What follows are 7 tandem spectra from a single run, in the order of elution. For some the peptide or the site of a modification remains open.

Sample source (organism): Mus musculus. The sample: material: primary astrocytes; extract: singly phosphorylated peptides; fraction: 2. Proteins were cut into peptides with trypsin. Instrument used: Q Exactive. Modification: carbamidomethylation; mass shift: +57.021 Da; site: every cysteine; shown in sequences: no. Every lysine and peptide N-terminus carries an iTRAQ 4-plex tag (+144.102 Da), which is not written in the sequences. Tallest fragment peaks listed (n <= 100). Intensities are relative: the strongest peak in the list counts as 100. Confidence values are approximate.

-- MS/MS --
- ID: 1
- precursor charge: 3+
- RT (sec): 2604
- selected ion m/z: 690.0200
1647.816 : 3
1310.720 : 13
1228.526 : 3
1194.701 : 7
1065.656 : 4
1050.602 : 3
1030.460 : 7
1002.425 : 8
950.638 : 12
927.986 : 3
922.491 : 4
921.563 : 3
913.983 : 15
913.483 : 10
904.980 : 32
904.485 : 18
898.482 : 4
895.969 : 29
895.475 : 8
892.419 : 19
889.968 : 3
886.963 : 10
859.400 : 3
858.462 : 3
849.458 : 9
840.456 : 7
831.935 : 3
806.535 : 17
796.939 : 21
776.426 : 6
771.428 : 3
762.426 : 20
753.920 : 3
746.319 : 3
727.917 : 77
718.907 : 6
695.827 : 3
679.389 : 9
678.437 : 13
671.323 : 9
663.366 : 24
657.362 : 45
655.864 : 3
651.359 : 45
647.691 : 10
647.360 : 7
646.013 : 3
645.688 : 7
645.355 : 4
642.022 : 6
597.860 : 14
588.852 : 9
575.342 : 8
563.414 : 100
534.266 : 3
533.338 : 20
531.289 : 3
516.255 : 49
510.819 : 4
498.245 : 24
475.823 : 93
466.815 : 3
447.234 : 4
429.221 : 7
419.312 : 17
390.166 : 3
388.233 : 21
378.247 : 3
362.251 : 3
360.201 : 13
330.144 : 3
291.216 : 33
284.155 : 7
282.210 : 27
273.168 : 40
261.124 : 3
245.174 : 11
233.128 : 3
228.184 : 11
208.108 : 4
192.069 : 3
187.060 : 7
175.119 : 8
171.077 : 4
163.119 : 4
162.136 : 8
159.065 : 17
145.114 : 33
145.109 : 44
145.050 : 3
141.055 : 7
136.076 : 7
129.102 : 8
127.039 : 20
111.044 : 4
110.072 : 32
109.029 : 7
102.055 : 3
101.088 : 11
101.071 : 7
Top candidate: QSSS[Phospho]PYEDKDKK [98%]
Peak identities: 101.071 imm. Q, 102.055 imm. E, 136.076 imm. Y, 145.109 intact tag, 233.128 int PY-CO, 245.174 a1, 261.124 int PY, 273.168 b1, 282.210 y2++, 291.216 y1, 360.201 b2, 388.233 int DK, 390.166 int PYE, 429.221 b3-H2O, 447.234 b3, 466.815 y4-H2O++, 475.823 y4++, 516.255 b4-H3PO4, 533.338 y5++, 563.414 y2, 588.852 y6-H2O++, 597.860 y6++, 657.362 precursor-H3PO4+++, 678.437 y3, 679.389 y7++, 718.907 y8-H2O++, 727.917 y8++, 762.426 y9-H3PO4++, 849.458 y11-H3PO4++, 892.419 int PYEDKD, 950.638 y4, 1065.656 y5, 1194.701 y6

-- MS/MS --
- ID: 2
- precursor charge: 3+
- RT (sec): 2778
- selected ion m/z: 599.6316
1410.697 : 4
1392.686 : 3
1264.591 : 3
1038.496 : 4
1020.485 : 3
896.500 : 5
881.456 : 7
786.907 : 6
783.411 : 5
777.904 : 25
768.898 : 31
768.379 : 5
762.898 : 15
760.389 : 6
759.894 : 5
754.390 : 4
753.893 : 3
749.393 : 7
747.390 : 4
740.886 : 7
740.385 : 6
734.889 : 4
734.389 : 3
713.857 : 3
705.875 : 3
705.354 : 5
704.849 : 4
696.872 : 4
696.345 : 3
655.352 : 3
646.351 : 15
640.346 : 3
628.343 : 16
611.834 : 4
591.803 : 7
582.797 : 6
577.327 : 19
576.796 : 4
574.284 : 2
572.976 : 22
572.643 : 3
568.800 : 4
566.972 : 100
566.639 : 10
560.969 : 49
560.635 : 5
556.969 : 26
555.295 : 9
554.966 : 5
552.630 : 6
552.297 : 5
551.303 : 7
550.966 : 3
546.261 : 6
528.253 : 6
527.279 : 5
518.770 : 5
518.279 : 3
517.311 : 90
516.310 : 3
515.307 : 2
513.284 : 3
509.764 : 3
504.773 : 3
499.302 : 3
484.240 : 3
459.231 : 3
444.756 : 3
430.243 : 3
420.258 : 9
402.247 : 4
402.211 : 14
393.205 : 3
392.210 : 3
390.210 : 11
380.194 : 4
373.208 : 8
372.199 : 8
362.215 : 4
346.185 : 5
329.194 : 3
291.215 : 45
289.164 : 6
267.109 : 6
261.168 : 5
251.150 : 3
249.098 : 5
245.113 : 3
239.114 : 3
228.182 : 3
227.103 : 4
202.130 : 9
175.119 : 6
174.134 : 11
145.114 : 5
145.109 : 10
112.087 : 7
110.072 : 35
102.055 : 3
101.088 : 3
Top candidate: GSTSS[Phospho]TRLHEPEK [90%] or GSTS[Phospho]STRLHEPEK [5%]
Peak identities (best match): 102.055 imm. E, 110.072 imm. H, 112.087 imm. R-NH3, 145.109 intact tag, 174.134 a1, 202.130 b1, 227.103 int EP, 239.114 int HE-CO, 249.098 int HE-H2O, 251.150 int LH, 261.168 a2, 267.109 int HE, 289.164 b2, 291.215 y1, 362.215 a3, 372.199 b3-H2O, 380.194 int LHE, 390.210 b3, 392.210 y5++, 402.211 b7-H3PO4++, 402.247 y2-H2O, 420.258 y2, 459.231 b4-H2O, 499.302 y3-H2O, 517.311 y3, 527.279 b9-H3PO4++, 546.261 b5-H3PO4, 566.972 precursor-H3PO4+++, 577.327 y8++, 591.803 b10-H3PO4++, 611.834 y9-H3PO4++, 628.343 y4-H2O, 646.351 y4, 655.352 y10-H3PO4++, 704.849 b12-H3PO4++, 705.354 b12-H3PO4++ iso1, 705.875 y11-H3PO4++, 749.393 y12-H3PO4++, 783.411 y5, 896.500 y6

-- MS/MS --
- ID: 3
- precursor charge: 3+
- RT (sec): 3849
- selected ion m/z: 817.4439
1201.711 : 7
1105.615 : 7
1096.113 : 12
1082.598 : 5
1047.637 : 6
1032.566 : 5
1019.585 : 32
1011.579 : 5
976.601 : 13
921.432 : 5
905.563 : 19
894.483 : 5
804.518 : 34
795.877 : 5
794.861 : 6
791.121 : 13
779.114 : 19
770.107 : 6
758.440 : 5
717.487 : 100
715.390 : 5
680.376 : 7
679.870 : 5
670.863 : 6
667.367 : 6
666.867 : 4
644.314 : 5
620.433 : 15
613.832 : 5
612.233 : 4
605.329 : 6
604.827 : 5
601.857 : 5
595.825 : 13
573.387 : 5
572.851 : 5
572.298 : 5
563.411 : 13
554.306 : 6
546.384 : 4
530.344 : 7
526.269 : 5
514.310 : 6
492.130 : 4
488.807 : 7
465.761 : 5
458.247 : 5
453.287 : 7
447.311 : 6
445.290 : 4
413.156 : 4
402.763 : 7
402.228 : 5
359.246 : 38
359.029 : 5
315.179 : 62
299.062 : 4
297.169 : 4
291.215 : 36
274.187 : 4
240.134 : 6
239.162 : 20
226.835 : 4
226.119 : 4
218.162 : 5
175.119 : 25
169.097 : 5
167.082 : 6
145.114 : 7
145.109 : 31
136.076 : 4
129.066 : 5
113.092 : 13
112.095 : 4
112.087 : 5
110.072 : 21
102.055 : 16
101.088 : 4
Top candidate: TS[Phospho]PPRLGSQTGPAATSPGKK [95%] or T[Phospho]SPPRLGSQTGPAATSPGKK [5%]
Peak identities (best match): 112.087 imm. R-NH3, 145.109 intact tag, 169.097 int PA, 218.162 a1, 226.119 int GPA, 240.134 int PAA, 274.187 y1-NH3, 291.215 y1, 315.179 b2-H3PO4, 359.246 y4++, 402.763 y5++, 413.156 b2, 453.287 y6++, 488.807 y7++, 514.310 int SPGK, 546.384 y2-NH3, 563.411 y2, 572.851 y9++, 604.827 b11-H3PO4++, 605.329 b11-H3PO4++ iso1, 620.433 y3, 717.487 y4, 804.518 y5, 905.563 y6, 976.601 y7, 1019.585 y18++, 1047.637 y8, 1201.711 y10

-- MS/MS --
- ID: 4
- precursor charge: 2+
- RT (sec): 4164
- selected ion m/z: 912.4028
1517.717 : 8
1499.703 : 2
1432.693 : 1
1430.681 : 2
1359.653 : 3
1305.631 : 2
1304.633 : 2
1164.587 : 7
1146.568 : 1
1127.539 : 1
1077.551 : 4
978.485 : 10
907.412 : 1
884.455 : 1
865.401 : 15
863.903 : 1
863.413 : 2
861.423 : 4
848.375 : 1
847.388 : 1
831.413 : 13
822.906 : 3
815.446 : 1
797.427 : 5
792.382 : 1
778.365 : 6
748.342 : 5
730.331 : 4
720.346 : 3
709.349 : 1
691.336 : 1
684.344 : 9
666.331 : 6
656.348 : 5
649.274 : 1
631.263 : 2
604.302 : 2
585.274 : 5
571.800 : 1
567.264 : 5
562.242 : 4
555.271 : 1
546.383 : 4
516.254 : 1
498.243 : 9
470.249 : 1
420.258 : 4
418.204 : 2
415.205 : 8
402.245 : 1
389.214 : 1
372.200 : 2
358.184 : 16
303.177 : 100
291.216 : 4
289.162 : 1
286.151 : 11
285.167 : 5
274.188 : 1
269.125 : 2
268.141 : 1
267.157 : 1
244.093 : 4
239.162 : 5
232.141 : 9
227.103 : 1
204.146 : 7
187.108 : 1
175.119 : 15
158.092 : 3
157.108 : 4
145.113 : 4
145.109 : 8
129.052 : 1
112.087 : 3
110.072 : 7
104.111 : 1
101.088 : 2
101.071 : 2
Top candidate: SGS[Phospho]GM[Oxidation]SVISSSSVDQR [99%]
Peak identities: 101.071 imm. Q, 112.087 imm. R-NH3, 145.109 intact tag, 157.108 y1-H2O, 158.092 y1-NH3, 175.119 y1, 187.108 int SV, 204.146 a1, 232.141 b1, 244.093 int DQ, 285.167 y2-H2O, 286.151 y2-NH3, 289.162 b2, 303.177 y2, 358.184 b3-H3PO4, 415.205 b4-H3PO4, 418.204 y3, 562.242 b5-H3PO4, 604.302 y5, 649.274 b6-H3PO4, 691.336 y6, 748.342 b7-H3PO4, 778.365 y7, 847.388 y8-H2O, 848.375 y8-NH3, 861.423 b8-H3PO4, 863.413 precursor-H3PO4++, 865.401 y8, 978.485 y9, 1077.551 y10, 1146.568 y11-H2O, 1164.587 y11

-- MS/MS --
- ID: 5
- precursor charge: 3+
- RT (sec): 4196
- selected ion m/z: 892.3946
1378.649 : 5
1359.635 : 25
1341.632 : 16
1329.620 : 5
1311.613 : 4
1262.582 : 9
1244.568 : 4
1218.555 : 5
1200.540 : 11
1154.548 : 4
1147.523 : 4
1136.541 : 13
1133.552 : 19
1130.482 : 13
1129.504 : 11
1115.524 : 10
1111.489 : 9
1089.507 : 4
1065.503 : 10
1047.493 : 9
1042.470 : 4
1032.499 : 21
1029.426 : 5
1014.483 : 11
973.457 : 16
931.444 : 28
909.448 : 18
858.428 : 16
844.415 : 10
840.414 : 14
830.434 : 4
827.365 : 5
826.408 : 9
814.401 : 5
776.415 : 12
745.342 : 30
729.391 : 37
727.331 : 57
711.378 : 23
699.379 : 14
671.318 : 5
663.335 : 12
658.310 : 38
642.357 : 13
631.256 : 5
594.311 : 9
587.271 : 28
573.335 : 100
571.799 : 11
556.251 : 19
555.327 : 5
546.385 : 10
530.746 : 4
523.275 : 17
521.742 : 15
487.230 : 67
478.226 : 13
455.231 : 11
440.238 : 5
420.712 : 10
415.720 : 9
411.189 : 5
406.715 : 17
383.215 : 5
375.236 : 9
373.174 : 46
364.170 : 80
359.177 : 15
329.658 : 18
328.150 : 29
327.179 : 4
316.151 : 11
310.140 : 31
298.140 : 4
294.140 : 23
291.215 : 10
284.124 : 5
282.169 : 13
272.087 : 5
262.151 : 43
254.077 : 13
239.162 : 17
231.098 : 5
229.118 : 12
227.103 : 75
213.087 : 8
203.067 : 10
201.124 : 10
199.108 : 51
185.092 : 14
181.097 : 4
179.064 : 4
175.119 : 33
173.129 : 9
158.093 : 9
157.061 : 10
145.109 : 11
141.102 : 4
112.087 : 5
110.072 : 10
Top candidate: HTGM[Oxidation]ASIDSSAPETTSDSS[Phospho]PTLSR [98%]
Peak identities: 110.072 imm. H, 112.087 imm. R-NH3, 145.109 intact tag, 158.093 y1-NH3, 173.129 int SI-CO, 175.119 y1, 181.097 int PT-H2O, 199.108 int PT, 201.124 int SI, 203.067 int DS, 213.087 int ET-H2O, 227.103 int PE, 229.118 int ID, 231.098 int ET, 262.151 y2, 282.169 b1, 294.140 b4++, 298.140 int APE, 310.140 int PET-H2O, 316.151 int SID, 328.150 int PET, 329.658 b5++, 364.170 b6-H2O++, 373.174 b6++, 375.236 y3, 383.215 b2, 420.712 b7-H2O++, 440.238 b3, 478.226 b8-H2O++, 487.230 b8++, 521.742 b9-H2O++, 523.275 b4-CH4SO, 530.746 b9++, 555.327 y5-H2O, 573.335 y5, 587.271 b4, 594.311 b5-CH4SO, 631.256 int PETTSD, 642.357 y6-H3PO4, 658.310 b5, 727.331 b6-H2O, 729.391 y7-H3PO4, 745.342 b6, 827.365 y7, 830.434 a7, 840.414 b7-H2O, 844.415 y8-H3PO4, 858.428 b7, 931.444 y9-H3PO4, 973.457 b8, 1029.426 y9, 1032.499 y10-H3PO4, 1042.470 b9-H2O, 1129.504 b10-H2O, 1130.482 y10, 1133.552 y11-H3PO4, 1147.523 b10, 1154.548 b11-CH4SO, 1200.540 b11-H2O, 1218.555 b11, 1262.582 y12-H3PO4, 1359.635 y13-H3PO4

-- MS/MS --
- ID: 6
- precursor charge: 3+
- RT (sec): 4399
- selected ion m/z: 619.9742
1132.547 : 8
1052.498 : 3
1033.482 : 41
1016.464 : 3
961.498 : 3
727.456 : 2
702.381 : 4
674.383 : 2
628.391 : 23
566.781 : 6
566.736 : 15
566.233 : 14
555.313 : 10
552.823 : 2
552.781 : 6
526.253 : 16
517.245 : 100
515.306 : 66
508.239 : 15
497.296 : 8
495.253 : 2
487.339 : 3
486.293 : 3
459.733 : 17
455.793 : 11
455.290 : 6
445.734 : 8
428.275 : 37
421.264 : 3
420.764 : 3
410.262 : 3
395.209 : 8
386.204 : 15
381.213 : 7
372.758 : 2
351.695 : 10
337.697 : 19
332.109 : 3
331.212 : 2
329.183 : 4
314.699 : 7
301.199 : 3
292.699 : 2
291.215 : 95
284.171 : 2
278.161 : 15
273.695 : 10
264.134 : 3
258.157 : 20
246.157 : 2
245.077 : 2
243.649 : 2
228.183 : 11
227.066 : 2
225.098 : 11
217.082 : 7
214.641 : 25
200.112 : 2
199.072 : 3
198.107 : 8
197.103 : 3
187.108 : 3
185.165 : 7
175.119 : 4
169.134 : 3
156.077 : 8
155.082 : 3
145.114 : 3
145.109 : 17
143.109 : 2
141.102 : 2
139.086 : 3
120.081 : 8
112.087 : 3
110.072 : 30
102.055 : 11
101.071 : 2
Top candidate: RQGS[Phospho]FSEDVISHK [99%]
Peak identities: 101.071 imm. Q, 102.055 imm. E, 110.072 imm. H, 112.087 imm. R-NH3, 120.081 imm. F, 145.109 intact tag, 197.103 int SH-CO, 199.072 int SE-H2O, 214.641 y2++, 217.082 int SE, 225.098 int SH, 227.066 int ED-H2O, 243.649 b3++, 245.077 int ED, 258.157 y3++, 278.161 b4-H3PO4++, 291.215 y1, 314.699 y4++, 332.109 int SED, 351.695 b5-H3PO4++, 395.209 b6-H3PO4++, 410.262 y2-H2O, 428.275 y2, 459.733 b7-H3PO4++, 486.293 b3, 497.296 y3-H2O, 515.306 y3, 517.245 b8-H3PO4++, 555.313 b4-H3PO4, 566.233 b8++, 566.736 b8++ iso1, 566.781 b9-H3PO4++, 628.391 y4, 702.381 b5-H3PO4, 727.456 y5, 1033.482 b8-H3PO4, 1132.547 b9-H3PO4

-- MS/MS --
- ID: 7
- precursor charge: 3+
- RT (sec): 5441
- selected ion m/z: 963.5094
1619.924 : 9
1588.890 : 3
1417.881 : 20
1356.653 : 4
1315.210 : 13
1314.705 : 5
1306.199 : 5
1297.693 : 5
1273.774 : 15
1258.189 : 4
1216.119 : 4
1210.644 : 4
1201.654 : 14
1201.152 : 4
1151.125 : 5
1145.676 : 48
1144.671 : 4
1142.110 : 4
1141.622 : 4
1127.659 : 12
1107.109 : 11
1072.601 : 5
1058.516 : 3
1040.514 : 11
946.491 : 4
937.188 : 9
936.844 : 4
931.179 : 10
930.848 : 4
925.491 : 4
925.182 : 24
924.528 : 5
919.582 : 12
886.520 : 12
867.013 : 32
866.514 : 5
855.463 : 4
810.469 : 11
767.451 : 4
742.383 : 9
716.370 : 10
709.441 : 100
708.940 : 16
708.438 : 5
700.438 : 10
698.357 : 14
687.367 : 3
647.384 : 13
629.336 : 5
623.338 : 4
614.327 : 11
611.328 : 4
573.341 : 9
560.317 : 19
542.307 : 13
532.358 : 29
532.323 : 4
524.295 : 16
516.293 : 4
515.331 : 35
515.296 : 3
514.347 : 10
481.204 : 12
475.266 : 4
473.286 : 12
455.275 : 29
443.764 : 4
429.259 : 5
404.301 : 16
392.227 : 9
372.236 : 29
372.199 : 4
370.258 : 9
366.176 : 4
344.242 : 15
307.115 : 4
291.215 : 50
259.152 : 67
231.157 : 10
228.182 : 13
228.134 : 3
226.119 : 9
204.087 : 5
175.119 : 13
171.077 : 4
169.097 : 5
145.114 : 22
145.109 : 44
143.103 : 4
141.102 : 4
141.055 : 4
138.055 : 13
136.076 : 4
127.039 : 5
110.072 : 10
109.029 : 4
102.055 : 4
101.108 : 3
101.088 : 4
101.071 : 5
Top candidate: NLTSSS[Phospho]LNDISDKPEKDQLK [55%] or NLTSS[Phospho]SLNDISDKPEKDQLK [40%]
Peak identities (best match): 101.071 imm. Q, 102.055 imm. E, 145.109 intact tag, 228.134 int LN, 231.157 a1, 259.152 b1, 291.215 y1, 344.242 a2, 370.258 int KP, 372.236 b2, 404.301 y2, 455.275 b3-H2O, 473.286 b3, 475.266 int SDK, 514.347 y3-H2O, 515.331 y3-NH3, 516.293 int KDQ, 532.323 a4, 532.358 y3, 542.307 b4-H2O, 560.317 b4, 573.341 y7++, 614.327 int DKPE, 629.336 b5-H2O, 647.384 y4, 700.438 y8-H2O++, 709.441 y8++, 716.370 b6-H3PO4, 742.383 int PEKDQ, 810.469 y10++, 867.013 y11++, 919.582 y5, 924.528 y12++, 930.848 precursor-H3PO4+++, 931.179 precursor-H3PO4+++ iso1, 1058.516 b9-H3PO4, 1127.659 y7-H2O, 1145.676 y7, 1417.881 y8, 1619.924 y10